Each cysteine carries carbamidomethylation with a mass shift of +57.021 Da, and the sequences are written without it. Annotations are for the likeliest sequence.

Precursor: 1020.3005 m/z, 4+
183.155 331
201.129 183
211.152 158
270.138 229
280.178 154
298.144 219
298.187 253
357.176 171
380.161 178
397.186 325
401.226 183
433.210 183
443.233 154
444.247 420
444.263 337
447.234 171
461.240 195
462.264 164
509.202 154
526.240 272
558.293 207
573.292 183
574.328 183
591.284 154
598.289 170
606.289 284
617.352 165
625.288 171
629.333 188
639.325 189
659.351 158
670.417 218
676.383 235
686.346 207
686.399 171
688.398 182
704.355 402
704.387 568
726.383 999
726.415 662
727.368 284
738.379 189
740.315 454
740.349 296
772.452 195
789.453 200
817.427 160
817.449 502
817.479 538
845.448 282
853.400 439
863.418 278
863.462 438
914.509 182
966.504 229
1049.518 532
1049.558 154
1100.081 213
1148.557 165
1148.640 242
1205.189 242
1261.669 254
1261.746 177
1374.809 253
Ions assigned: 298.144 [b3-NH3] | 357.176 [QEV internal] | 397.186 [PNGQ internal] | 444.247 [y4] | 461.240 [AEFI internal] | 558.293 [y5] | 574.328 [PISYL internal] | 591.284 [b5] | 629.333 [y6] | 686.346 [b6-H2O] | 704.355 [b6] | 726.383 [y7] | 789.453 [a7] | 817.449 [b7] | 914.509 [b8] | 966.504 [y18-NH3++] | 1049.518 [y9] | 1100.081 [y20++] | 1261.669 [y11]
Match: DKAEFILPNGQEVDLPISYLTSVSSLIVWHPANPAEK [0.90]
Monoisotopic mass: 4077.1099 Da
Error: +15.4 ppm
Intensity explained: 34%
Cleavages seen: 11 of 36
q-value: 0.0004
Order not shown by the fragments: D1-F5, N9-I17, S18-L26, I27-V28, W29-H30, P34-K37

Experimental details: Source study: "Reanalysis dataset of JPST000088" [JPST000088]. This sample is of Homo sapiens origin. The proteins had been digested by trypsin. The mass spectrometer used for acquisition was TripleTOF 5600.